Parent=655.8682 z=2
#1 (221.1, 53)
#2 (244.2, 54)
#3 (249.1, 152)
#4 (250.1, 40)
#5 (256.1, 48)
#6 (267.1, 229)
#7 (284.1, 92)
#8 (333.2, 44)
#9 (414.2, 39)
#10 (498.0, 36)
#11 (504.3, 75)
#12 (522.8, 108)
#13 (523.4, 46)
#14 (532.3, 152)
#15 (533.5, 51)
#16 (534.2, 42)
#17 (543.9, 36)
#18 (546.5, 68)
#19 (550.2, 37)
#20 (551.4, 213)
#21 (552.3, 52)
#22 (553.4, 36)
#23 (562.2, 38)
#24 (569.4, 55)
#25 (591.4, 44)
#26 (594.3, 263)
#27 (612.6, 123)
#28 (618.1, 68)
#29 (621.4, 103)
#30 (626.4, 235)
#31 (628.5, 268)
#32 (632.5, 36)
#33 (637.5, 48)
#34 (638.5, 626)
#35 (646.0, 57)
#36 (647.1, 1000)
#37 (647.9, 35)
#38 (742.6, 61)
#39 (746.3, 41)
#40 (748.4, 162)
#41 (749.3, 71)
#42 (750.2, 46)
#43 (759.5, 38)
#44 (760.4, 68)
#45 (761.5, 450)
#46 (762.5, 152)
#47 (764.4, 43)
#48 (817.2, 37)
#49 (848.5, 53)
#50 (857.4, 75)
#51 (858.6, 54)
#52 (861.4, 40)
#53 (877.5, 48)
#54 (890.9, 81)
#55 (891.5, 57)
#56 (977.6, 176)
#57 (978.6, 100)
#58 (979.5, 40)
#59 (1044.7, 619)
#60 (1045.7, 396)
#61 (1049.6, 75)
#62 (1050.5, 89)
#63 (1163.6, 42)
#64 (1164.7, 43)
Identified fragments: {"244.2": "y2", "551.4": "y5", "761.5": "y7", "1044.7": "y9", "522.8": "y9(2+)", "591.4": "y10(2+)", "267.1": "b2", "550.2": "b4", "760.4": "b6", "857.4": "b7", "249.1": "b2-18", "532.3": "b4-18", "1049.6": "b9-18", "1050.5": "b9-17", "647.1": "parent-18(2+)", "533.5": "b4-18 iso1", "552.3": "y5 iso1", "762.5": "y7 iso1", "1045.7": "y9 iso1"}
First choice: EHPWPLPPLPK
ID confidence: firm, 99%
PTMs: none
Theoretical neutral mass: 1309.7183 Da
Measured neutral mass: 1309.722 Da
Residues whose order the peaks leave open: P3-W4, P5-L6, P8-L9, P10-K11

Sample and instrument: Organism: Cutibacterium granulosum DSM 20700. Proteins were cut into peptides with trypsin. Acquisition: CID on Orbitrap Fusion Lumos. MS2 resolution: low (0.5 m/z tolerance).